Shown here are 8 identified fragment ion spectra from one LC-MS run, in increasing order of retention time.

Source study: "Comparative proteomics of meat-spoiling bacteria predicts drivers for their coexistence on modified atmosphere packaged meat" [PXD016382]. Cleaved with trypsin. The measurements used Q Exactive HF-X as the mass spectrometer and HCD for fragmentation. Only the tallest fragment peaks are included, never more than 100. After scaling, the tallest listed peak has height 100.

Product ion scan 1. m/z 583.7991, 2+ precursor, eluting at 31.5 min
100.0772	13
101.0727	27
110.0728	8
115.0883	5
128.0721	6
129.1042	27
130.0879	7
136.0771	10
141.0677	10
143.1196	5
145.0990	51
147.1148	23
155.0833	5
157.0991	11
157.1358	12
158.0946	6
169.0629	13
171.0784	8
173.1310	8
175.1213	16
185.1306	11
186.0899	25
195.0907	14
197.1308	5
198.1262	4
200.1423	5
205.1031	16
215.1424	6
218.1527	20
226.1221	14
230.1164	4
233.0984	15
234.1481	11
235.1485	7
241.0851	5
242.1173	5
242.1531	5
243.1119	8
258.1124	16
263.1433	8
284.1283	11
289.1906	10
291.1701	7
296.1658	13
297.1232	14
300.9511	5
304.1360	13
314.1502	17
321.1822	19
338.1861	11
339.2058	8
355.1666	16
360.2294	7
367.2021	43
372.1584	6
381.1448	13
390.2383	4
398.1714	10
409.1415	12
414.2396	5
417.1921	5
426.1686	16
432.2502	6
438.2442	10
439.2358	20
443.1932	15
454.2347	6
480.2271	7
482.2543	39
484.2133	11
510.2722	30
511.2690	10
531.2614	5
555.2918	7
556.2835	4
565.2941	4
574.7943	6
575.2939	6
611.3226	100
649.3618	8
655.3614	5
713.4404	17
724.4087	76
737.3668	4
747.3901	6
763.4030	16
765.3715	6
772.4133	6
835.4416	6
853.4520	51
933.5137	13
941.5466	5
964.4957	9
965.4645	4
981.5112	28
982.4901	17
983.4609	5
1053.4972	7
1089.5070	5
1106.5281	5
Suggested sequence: ANQEITATYR (99%)
Calculated mass: 1165.5728 Da; Mass error: +9.3 ppm; Bond coverage: 8 of 9; Order taken from the database: A1-N2
Assigned peaks: 101.07: immonium Q, 136.08: immonium Y, 158.09: a2, 169.06: b2-NH3, 175.12: y1, 186.09: b2, 297.12: b3-NH3, 314.15: b3, 338.19: y2, 372.16: int. NQE, 426.17: b4-NH3, 439.24: y3, 443.19: b4, 482.25: y8-H2O++, 510.27: y4, 556.28: b5, 574.79: precursor-H2O++, 575.29: precursor-NH3++, 611.32: y5, 724.41: y6, 835.44: y7-H2O, 853.45: y7, 981.51: y8

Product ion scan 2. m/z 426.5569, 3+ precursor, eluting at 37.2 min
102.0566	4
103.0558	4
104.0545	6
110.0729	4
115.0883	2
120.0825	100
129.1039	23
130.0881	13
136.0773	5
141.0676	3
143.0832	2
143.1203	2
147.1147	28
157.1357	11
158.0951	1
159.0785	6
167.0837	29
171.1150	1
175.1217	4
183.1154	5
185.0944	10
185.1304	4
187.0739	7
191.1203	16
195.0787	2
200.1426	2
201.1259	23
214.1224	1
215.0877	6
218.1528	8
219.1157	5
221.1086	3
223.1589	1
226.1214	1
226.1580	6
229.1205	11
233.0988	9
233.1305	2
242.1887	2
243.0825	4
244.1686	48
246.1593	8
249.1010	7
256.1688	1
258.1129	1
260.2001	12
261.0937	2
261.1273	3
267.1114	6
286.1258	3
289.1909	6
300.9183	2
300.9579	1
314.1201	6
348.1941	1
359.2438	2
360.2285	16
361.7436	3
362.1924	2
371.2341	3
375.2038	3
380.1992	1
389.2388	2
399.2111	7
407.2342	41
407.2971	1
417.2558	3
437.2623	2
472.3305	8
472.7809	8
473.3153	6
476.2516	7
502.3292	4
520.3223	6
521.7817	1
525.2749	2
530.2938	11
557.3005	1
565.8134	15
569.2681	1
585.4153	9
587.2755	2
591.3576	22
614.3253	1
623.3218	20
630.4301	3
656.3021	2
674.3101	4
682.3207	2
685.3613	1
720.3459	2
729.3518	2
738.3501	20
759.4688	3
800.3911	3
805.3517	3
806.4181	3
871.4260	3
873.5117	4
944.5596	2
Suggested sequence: DLDKDSMIAAAK (99%)
Calculated mass: 1276.6333 Da; Mass error: +12.2 ppm; Bond coverage: 9 of 11; Order taken from the database: D1-L2, D3-K4
Assigned peaks: 104.05: immonium M, 129.10: y1-H2O, 130.09: y1-NH3, 147.11: y1, 200.14: y2-H2O, 201.13: a2, 218.15: y2, 229.12: b2, 289.19: y3, 360.23: y4, 473.32: y5, 525.27: y10++, 569.27: b5-H2O, 587.28: b5, 656.30: b6-H2O, 674.31: b6, 805.35: b7, 806.42: y8
Probable second peptide in the scan: EHILLAR, 2+, precursor 426.26. Ions: 175.12: y1, 246.16: y2, 267.11: b2, 359.24: y3, 380.20: b3, 472.33: y4, 585.42: y5

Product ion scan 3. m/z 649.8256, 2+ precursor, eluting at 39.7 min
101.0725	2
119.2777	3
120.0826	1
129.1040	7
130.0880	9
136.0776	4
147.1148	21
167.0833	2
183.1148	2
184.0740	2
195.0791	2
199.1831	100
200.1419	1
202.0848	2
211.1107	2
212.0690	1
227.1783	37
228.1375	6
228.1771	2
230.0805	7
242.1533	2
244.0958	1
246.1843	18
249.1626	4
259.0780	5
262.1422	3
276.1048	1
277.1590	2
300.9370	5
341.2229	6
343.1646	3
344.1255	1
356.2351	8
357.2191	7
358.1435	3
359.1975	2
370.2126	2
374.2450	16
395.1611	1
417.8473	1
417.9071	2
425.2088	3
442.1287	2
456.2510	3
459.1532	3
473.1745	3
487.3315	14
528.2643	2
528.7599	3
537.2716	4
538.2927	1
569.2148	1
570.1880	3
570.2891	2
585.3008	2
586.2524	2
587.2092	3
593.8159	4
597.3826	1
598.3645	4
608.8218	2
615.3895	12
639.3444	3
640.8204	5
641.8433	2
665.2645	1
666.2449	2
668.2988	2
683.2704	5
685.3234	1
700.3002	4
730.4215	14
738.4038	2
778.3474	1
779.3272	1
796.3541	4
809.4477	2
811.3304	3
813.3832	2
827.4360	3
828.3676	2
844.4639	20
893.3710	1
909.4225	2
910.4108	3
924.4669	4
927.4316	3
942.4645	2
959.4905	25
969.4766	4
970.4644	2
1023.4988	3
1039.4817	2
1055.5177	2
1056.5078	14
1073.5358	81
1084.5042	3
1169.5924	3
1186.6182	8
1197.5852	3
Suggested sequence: QM(+15.99)VDAVTIYDK (90%)
Calculated mass: 1297.6224 Da; Mass error: +11.0 ppm; Bond coverage: 9 of 10; Order taken from the database: Q1-M2
Assigned peaks: 101.07: a1, 129.10: y1-H2O, 130.09: y1-NH3, 136.08: immonium Y, 147.11: y1, 259.08: b2-NH3, 262.14: y2, 276.10: b2, 358.14: b3-NH3, 425.21: y3, 473.17: b4-NH3, 538.29: y4, 639.34: y5, 640.82: precursor-H2O++, 738.40: y6, 809.45: y7, 924.47: y8
Probable second peptide in the scan: LLNDNDQLQVK, 2+, precursor 650.36. Ions: 227.18: b2, 246.18: y2, 341.22: b3, 374.25: y3, 456.25: b4, 487.33: y4, 615.39: y5, 685.32: b6, 730.42: y6, 813.38: b7, 844.46: y7, 959.49: y8, 1073.54: y9, 1186.62: y10

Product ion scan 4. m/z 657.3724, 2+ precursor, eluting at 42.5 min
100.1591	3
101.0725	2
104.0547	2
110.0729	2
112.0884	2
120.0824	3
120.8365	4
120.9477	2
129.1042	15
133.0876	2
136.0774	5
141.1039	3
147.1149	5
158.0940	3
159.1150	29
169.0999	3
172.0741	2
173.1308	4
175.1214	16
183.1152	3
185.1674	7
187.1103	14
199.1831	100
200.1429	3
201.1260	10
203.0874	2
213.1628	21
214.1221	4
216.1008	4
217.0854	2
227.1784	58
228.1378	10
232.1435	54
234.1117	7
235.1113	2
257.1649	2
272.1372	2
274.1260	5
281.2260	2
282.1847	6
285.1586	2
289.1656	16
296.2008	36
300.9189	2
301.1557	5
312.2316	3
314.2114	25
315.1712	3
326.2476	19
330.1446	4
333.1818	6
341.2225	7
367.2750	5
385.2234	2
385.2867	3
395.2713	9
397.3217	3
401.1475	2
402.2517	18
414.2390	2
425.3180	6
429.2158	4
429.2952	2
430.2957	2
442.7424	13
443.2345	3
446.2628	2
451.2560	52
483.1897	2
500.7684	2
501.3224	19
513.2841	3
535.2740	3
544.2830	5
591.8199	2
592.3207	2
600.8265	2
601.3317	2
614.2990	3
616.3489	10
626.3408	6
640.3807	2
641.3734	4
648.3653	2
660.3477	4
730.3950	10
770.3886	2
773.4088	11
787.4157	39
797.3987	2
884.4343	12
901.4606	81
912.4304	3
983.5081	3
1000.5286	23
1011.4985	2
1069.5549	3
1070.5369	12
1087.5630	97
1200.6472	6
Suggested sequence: ILSVNGNDVINR (99%)
Calculated mass: 1312.7099 Da; Mass error: +15.5 ppm; Bond coverage: 11 of 11; Order taken from the database: none
Assigned peaks: 112.09: immonium R-NH3, 158.09: y1-NH3, 159.12: int. SV-CO, 169.10: int. SV-H2O, 172.07: int. NG, 173.13: int. LS-CO, 175.12: y1, 183.12: int. LS-H2O, 185.17: int. VI-CO, 187.11: int. SV, 199.18: a2, 200.14: int. IN-CO, 201.13: int. LS, 213.16: int. VI, 214.12: int. VN, 227.18: b2, 228.14: int. IN, 272.14: y2-NH3, 289.17: y2, 296.20: b3-H2O, 301.16: int. SVN, 314.21: b3, 385.22: y3-NH3, 395.27: b4-H2O, 401.15: int. NGND, 402.25: y3, 414.24: int. LSVN, 500.77: y9++, 501.32: y4, 535.27: y10-H2O++, 544.28: y10++, 591.82: y11-H2O++, 592.32: y11-NH3++, 600.83: y11++, 601.33: y11++ 13C, 616.35: y5, 648.37: precursor-H2O++, 730.40: y6, 770.39: y7-NH3, 787.42: y7, 884.43: y8-NH3, 901.46: y8, 983.51: y9-NH3, 1000.53: y9, 1069.55: y10-H2O, 1070.54: y10-NH3, 1087.56: y10, 1200.65: y11

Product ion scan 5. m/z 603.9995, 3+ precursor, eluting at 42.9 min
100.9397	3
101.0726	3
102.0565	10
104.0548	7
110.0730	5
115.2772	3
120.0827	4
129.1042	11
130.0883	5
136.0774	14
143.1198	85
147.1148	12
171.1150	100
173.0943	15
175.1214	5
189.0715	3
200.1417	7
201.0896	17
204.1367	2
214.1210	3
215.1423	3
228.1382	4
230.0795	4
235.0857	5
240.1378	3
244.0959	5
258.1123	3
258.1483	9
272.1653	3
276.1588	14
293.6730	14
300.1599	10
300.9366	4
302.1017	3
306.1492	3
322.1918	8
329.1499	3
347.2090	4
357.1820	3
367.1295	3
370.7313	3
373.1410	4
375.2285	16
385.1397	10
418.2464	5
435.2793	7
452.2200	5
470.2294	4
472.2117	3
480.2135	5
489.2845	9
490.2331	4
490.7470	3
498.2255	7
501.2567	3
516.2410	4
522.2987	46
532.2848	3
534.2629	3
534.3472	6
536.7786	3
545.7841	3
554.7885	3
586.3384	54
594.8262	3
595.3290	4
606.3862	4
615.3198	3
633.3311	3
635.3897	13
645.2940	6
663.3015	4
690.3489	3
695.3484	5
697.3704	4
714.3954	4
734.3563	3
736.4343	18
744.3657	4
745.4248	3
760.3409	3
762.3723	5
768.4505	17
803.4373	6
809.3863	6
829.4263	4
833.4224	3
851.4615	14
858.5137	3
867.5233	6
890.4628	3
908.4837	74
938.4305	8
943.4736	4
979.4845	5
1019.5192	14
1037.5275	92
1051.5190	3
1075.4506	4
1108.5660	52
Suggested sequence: ALHIVAYVNDQPAATAR (99%)
Calculated mass: 1808.9533 Da; Mass error: +12.9 ppm; Bond coverage: 12 of 16; Order taken from the database: A1-H3, A6-Y7, T15-A16
Assigned peaks: 101.07: immonium Q, 110.07: immonium H, 136.08: immonium Y, 175.12: y1, 293.67: y6++, 322.19: b3, 347.21: y3, 418.25: y4, 435.28: b4, 489.28: y5, 534.35: b5, 586.34: y6, 697.37: y7-NH3, 714.40: y7, 768.45: b7, 829.43: y8, 867.52: b8, 943.47: y9
Probable second peptide in the scan: VAEGDTIFVEK, 2+, precursor 604.32. Ions: 147.11: y1, 171.12: b2, 276.16: y2, 300.16: b3, 357.18: b4, 375.23: y3, 472.21: b5, 522.30: y4, 635.39: y5, 736.43: y6, 851.46: y7, 908.48: y8, 1037.53: y9, 1108.57: y10

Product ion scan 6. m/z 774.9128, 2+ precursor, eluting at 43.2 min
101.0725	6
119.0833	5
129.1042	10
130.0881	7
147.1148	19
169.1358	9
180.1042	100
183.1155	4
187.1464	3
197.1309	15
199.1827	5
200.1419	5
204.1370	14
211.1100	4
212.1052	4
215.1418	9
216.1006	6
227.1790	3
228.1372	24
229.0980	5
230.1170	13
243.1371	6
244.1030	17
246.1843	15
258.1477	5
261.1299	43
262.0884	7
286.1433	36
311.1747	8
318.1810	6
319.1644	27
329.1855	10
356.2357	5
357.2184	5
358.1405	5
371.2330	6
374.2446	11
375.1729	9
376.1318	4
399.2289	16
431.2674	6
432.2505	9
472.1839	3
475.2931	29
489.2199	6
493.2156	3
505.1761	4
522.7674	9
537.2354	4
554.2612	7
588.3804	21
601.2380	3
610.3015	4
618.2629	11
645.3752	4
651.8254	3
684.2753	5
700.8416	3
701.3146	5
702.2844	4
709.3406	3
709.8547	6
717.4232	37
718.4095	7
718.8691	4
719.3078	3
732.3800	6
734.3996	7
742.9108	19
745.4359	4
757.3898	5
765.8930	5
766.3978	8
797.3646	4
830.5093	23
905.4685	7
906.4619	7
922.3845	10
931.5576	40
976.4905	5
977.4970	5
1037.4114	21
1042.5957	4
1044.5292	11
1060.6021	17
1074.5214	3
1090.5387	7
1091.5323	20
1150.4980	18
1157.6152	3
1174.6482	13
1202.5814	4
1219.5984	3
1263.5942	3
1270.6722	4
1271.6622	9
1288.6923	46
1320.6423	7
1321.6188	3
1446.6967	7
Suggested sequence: LM(+15.99)NNETIELTQVK (99%)
Calculated mass: 1547.7865 Da; Mass error: +15.8 ppm; Bond coverage: 11 of 12; Order taken from the database: L1-M2
Assigned peaks: 101.07: immonium Q, 129.10: y1-H2O, 130.09: y1-NH3, 147.11: y1, 197.13: b2-CH4SO, 246.18: y2, 261.13: b2, 311.17: b3-CH4SO, 329.19: int. TQV, 356.24: y3-H2O, 357.22: y3-NH3, 358.14: int. NNE, 374.24: y3, 375.17: b3, 376.13: int. M(+15.99)NN, 475.29: y4, 489.22: b4, 505.18: int. M(+15.99)NNE, 554.26: b5-CH4SO, 588.38: y5, 601.24: b5-NH3, 618.26: b5, 702.28: b6-NH3, 709.85: y12-NH3++, 717.42: y6, 719.31: b6, 742.91: precursor-CH4SO++, 766.40: precursor-NH3++, 830.51: y7, 931.56: y8, 1042.60: y9-H2O, 1060.60: y9, 1074.52: b9, 1157.62: y10-NH3, 1174.65: y10, 1270.67: y11-H2O, 1271.66: y11-NH3, 1288.69: y11

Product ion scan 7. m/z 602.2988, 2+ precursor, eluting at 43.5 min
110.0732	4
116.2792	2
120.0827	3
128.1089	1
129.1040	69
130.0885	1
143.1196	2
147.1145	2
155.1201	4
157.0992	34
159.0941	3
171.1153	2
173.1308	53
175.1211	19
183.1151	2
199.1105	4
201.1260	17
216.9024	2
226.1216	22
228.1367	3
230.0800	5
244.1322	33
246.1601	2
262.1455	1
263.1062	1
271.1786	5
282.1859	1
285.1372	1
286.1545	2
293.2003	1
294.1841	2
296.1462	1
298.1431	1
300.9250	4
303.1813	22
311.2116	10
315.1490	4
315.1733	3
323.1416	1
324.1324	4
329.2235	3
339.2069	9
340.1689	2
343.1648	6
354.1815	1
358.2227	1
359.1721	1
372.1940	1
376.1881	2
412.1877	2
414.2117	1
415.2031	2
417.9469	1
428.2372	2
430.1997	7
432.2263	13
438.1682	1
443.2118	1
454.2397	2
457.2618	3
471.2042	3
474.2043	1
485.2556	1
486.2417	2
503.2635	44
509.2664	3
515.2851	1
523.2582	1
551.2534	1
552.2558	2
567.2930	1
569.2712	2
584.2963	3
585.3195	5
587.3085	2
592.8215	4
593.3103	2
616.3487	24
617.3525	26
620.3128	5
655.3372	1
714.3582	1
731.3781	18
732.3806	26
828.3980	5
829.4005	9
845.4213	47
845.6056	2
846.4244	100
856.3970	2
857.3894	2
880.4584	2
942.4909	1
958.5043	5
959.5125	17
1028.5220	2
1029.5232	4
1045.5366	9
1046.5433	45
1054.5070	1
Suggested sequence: ADHFLPFNDK (90%)
Calculated mass: 1202.5720 Da; Mass error: +9.2 ppm; Bond coverage: 8 of 9; Order taken from the database: A1-D2
Assigned peaks: 110.07: immonium H, 120.08: immonium F, 129.10: y1-H2O, 130.09: y1-NH3, 147.11: y1, 244.13: y2-H2O, 262.15: y2, 324.13: b3, 376.19: y3, 432.23: y7-NH3++, 443.21: a4, 471.20: b4, 509.27: y8++, 523.26: y4, 584.30: b5, 620.31: y5, 880.46: y7
Probable second peptide in the scan: GVSINDIAEGAR, 2+, precursor 601.32. Ions: 157.10: b2, 175.12: y1, 246.16: y2, 303.18: y3, 503.26: y5, 616.35: y6, 731.38: y7, 845.42: y8, 958.50: y9, 1045.54: y10

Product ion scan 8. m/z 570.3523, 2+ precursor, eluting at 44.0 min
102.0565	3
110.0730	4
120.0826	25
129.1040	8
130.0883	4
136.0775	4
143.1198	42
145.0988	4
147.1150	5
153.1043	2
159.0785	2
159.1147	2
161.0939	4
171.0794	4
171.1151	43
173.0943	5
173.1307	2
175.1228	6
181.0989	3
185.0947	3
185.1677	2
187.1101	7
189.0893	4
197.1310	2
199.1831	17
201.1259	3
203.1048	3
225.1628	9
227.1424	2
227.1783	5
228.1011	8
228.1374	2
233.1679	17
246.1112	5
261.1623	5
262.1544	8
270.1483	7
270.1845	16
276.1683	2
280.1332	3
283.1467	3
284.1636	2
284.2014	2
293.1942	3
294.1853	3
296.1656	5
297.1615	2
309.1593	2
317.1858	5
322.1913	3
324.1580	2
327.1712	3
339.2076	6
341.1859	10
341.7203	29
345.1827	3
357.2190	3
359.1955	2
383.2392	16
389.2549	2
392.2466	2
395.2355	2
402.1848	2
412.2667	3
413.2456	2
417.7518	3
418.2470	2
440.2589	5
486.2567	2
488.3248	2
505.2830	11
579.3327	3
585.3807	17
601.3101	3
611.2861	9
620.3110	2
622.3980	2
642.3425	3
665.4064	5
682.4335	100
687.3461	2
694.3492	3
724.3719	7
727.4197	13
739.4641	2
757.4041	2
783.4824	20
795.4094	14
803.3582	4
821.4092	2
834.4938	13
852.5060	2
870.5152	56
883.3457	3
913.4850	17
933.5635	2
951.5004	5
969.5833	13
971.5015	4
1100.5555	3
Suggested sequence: GIVSTPPVITR (99%)
Calculated mass: 1138.6710 Da; Mass error: +16.7 ppm; Bond coverage: 9 of 10; Order taken from the database: G1-I2
Assigned peaks: 143.12: a2, 153.10: b2-H2O, 159.11: int. VS-CO, 161.09: int. ST-CO, 171.08: int. ST-H2O, 171.12: b2, 175.12: y1, 187.11: int. VS, 189.09: int. ST, 197.13: int. PV, 270.18: b3, 276.17: y2, 293.19: y5++, 294.19: int. PPV, 296.17: int. TPP, 339.21: b4-H2O, 341.72: y6++, 357.22: b4, 383.24: y7-H2O++, 389.25: y3, 392.25: y7++, 395.24: int. TPPV, 440.26: b5-H2O, 488.32: y4, 585.38: y5, 665.41: y6-NH3, 682.43: y6, 783.48: y7, 852.51: y8-H2O, 870.52: y8, 969.58: y9
Probable second peptide in the scan: LIGEPNEVLR, 2+, precursor 570.33. Ions: 227.18: b2, 284.20: b3, 413.25: b4, 727.42: y6, 913.49: y8